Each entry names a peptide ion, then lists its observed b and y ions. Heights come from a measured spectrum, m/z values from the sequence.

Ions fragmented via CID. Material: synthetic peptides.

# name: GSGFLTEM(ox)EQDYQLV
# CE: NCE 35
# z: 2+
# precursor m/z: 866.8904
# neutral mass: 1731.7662
359.2289(0.143) y3
462.2347(0.357) b5
522.2922(0.071) y4
563.2824(0.214) b6
637.3192(0.143) y5
692.3250(0.143) b7
765.3777(0.143) y6
839.3604(0.357) b8
894.4203(0.143) y7
968.4030(0.143) b9
1041.4557(0.429) y8
1096.4615(0.357) b10
1170.4983(0.143) y9
1211.4885(0.429) b11
1271.5460(0.357) y10
1374.5519(0.500) b12
1384.6301(0.071) y11
1502.6104(1.000) b13

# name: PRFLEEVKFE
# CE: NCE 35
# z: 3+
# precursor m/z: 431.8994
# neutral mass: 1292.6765
148.0604(0.073) y1
201.1184(0.031) b3++
254.1611(0.156) b2
257.6605(0.188) b4++
261.6497(0.115) y4++
295.1288(0.135) y2
322.1818(1.000) b5++
326.1711(0.021) y5++
386.7030(0.552) b6++
390.6924(0.062) y6++
401.2296(0.198) b3
423.2238(0.365) y3
447.2344(0.021) y7++
500.2847(0.052) b8++
514.3137(0.500) b4
520.7686(0.031) y8++
522.2922(0.688) y4
573.8190(0.177) b9++
598.8192(0.115) y9++
643.3562(0.333) b5
651.3348(0.708) y5
772.3988(0.146) b6
780.3774(0.125) y6
871.4672(0.042) b7
999.5622(0.010) b8

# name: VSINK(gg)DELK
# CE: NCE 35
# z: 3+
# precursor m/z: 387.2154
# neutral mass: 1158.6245
147.1128(0.050) y1
187.1077(0.160) b2
260.1969(0.160) y2
300.1918(0.010) b3
328.6899(0.040) b5++
373.7058(0.130) y5++
414.2347(0.050) b4
430.7272(0.200) y6++
450.7247(0.040) b7++
487.2693(0.810) y7++
504.2664(0.130) y4
507.2667(0.020) b8++
530.7853(1.000) y8++
656.3726(0.010) b5
746.4043(0.020) y5
860.4472(0.040) y6
900.4421(0.010) b7

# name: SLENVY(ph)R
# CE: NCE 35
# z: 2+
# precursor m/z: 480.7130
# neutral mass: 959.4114
175.1190(0.090) y1
201.1234(0.680) b2
316.1336(0.040) y4++
330.1660(0.180) b3
380.6549(0.330) y5++
418.1486(0.730) y2
437.1969(0.120) y6++
444.2089(0.140) b4
517.2170(0.250) y3
543.2773(0.300) b5
631.2599(0.780) y4
760.3026(1.000) y5
786.3069(0.080) b6

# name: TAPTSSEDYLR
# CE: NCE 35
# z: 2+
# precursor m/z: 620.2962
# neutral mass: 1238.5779
534.2538(1.000) y9++
782.3679(0.010) y6
869.4000(0.020) y7
1067.5004(0.050) y9

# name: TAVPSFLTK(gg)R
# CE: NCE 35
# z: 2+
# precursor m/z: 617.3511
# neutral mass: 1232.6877
272.1605(0.050) b3
417.2568(0.020) y2
481.7745(1.000) y7++
518.3045(0.040) y3
531.3087(0.220) y8++
603.3137(0.010) b6
631.3886(0.040) y4
778.4570(0.030) y5
865.4890(0.020) y6
962.5418(0.310) y7

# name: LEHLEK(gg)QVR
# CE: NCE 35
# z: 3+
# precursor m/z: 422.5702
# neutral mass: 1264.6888
175.1190(0.090) y1
243.1339(0.140) b2
274.1874(0.200) y2
311.6634(0.050) b5++
322.6956(0.270) y4++
380.1928(0.120) b3
387.2169(0.080) y5++
402.2459(0.330) y3
432.7323(0.130) b6++
443.7589(0.210) y6++
493.2769(0.060) b4
496.7616(0.090) b7++
512.2883(1.000) y7++
546.2958(0.100) b8++
576.8096(0.930) y8++
622.3195(0.150) b5
644.3839(0.040) y4
773.4265(0.030) y5
886.5105(0.020) y6

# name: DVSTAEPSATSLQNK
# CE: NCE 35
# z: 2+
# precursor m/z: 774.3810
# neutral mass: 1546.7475
389.2143(0.050) y3
403.1823(0.010) b4
474.2195(0.040) b5
502.2984(0.030) y4
589.3304(0.070) y5
603.2620(0.370) b6
623.8173(0.080) y12++
667.3333(0.240) y13++
690.3781(0.080) y6
700.3148(0.010) b7
761.4152(0.020) y7
848.4472(0.020) y8
858.3840(0.060) b9
945.5000(1.000) y9
959.4316(0.040) b10
1046.4636(0.010) b11
1074.5426(0.330) y10
1145.5797(0.070) y11
1159.5477(0.040) b12
1246.6273(0.030) y12
1287.6063(0.030) b13
1333.6594(0.020) y13
1401.6492(0.010) b14

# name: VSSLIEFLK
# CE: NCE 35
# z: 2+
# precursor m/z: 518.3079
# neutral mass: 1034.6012
187.1077(0.130) b2
260.1969(0.030) y2
268.6576(0.010) y4++
274.1397(0.030) b3
325.1996(0.010) y5++
387.2238(0.090) b4
407.2653(0.080) y3
425.2577(0.080) y7++
468.7737(0.020) y8++
500.3079(1.000) b5
536.3079(0.160) y4
629.3505(0.040) b6
649.3920(0.310) y5
762.4760(0.090) y6
776.4189(0.020) b7
849.5081(0.500) y7
889.5029(0.060) b8
936.5400(0.090) y8

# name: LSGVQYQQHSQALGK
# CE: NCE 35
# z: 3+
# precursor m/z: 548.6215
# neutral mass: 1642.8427
201.1234(0.100) b2
204.1343(0.010) y2
258.1448(0.020) b3
357.2133(0.050) b4
485.2718(0.030) b5
498.7647(0.040) y9++
521.2593(0.010) b9++
580.2964(0.130) y10++
603.3461(0.020) y6
644.3256(0.310) y11++
693.8599(0.060) y12++
722.3706(1.000) y13++
740.4050(0.020) y7
765.8866(0.840) y14++